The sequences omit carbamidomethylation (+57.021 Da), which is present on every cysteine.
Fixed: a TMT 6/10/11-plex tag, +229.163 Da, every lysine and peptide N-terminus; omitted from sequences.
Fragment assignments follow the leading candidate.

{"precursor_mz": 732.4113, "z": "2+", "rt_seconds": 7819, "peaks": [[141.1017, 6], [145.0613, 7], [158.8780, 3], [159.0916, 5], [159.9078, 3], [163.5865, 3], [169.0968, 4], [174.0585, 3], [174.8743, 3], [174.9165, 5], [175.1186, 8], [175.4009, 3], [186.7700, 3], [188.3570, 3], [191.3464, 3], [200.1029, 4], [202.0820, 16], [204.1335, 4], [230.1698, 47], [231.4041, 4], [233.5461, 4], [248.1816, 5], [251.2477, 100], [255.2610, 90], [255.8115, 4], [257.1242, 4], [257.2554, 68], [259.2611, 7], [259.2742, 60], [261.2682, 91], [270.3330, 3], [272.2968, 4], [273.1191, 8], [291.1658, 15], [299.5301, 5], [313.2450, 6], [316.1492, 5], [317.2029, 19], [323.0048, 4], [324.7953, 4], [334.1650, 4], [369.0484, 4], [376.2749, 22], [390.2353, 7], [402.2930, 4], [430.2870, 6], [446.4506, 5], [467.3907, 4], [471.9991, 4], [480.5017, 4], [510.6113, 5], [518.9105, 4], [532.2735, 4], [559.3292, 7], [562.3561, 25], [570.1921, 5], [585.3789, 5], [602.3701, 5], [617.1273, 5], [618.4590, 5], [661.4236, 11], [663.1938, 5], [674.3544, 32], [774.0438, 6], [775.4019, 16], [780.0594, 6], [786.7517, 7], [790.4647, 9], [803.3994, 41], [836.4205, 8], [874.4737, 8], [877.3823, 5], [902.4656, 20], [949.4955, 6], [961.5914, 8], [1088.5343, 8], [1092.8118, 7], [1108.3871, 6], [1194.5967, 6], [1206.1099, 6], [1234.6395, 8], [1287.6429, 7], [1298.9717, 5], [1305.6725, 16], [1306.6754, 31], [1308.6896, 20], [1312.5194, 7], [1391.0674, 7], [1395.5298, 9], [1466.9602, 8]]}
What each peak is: y1 +K 376.2749 | y2 +W 562.3561 | y3 +V 661.4236 | y4 +E 790.4647 | b1 +S 317.2029 | b2 +L 430.2870 | b3 +E 559.3292 | b4 +D 674.3544 | b5 +E 803.3994 | b6 +V 902.4656 | b7 +W 1088.5343 | a2 402.2930 | a5 775.4019 | a6 874.4737 | immonium W 159.0916 | whole tag 230.1698
Putative peptide: SLEDEVWK [99%]
Mods: only the fixed ones | Error: +0.5 ppm | Intensity explained: 25% | Backbone bonds with an ion: 7 of 7 | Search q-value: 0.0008 | Species: Mytilus galloprovincialis | Measured neutral mass: 1462.808 Da | Residues whose order the peaks leave open: none

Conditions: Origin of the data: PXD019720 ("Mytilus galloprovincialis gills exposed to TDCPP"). The specimen is from Mytilus galloprovincialis. Recorded for this sample: run type: fraction series; material: gills; mixed conditions: control, solvent control (acetone) and TDCPP 10 µg/L at 7 and 28 days; extract: high pH reversed-phase peptide fraction; fraction: fraction 3. For digestion, trypsin was used. Data acquired on LTQ Orbitrap Elite.